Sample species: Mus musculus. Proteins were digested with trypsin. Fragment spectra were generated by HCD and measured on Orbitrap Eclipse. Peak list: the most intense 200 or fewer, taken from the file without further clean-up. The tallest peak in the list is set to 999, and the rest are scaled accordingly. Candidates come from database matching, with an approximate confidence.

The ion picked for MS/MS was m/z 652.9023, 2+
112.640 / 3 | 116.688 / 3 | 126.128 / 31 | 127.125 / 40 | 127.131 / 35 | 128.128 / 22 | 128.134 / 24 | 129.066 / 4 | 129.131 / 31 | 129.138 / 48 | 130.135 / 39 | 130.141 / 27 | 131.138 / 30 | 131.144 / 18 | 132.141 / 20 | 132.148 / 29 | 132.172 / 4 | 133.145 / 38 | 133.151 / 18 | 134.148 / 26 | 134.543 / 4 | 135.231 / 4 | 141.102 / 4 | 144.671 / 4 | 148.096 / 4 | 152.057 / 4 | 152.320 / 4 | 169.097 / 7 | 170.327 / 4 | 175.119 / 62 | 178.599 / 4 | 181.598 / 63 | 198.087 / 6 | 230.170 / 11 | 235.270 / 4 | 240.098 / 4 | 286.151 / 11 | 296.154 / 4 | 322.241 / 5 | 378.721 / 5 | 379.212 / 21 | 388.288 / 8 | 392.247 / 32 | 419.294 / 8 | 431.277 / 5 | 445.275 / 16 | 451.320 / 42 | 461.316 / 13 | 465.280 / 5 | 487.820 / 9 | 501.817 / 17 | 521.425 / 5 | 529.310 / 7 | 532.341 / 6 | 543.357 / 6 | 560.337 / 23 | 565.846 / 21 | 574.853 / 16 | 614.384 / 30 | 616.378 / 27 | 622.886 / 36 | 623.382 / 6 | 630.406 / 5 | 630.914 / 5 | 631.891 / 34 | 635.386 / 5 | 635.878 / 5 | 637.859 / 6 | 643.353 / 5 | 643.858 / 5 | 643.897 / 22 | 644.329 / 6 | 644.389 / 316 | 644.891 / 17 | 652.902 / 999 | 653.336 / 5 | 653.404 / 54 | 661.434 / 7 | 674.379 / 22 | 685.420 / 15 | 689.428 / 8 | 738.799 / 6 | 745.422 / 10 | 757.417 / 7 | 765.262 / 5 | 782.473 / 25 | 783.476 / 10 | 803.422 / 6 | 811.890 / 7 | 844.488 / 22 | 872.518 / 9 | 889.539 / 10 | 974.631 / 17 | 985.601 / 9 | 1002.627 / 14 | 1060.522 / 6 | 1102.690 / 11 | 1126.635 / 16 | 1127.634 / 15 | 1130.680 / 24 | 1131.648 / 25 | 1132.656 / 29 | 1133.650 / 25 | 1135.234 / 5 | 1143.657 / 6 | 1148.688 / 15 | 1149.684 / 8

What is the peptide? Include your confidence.
1) [TMTpro]-RVESLIQR	99%

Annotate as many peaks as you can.
ion	m/z
y1	175.119
y5	616.378
y6	745.422
y7	844.488
b1	461.316
b3	689.428
b5	889.539
b5(2+)	445.275
b6	1002.627
b6(2+)	501.817
b7	1130.680
b7(2+)	565.846
y2-17	286.151
b2-17	543.357
b5-17	872.518
b6-17	985.601
a3	661.434
a6	974.631
a7	1102.690
prec-18(2+)	643.897
prec-17(2+)	644.389
prec(2+)	652.902
reporter	126.128
reporter	127.125
reporter	127.131
reporter	128.128
reporter	128.134
reporter	129.131
reporter	129.138
reporter	130.135
reporter	130.141
reporter	131.138
reporter	131.144
reporter	132.141
reporter	132.148
reporter	133.145
reporter	133.151
reporter	134.148
prec-17(2+) isotope	644.891
prec(2+) isotope	653.404

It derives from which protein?
Peroxisomal acyl-coenzyme A oxidase 2 (Acox2, Q9QXD1), residues 52 to 59.

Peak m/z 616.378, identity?
The annotation at m/z 616.378 is y5, which stands for the last 5 residues (SLIQR), charge 1+.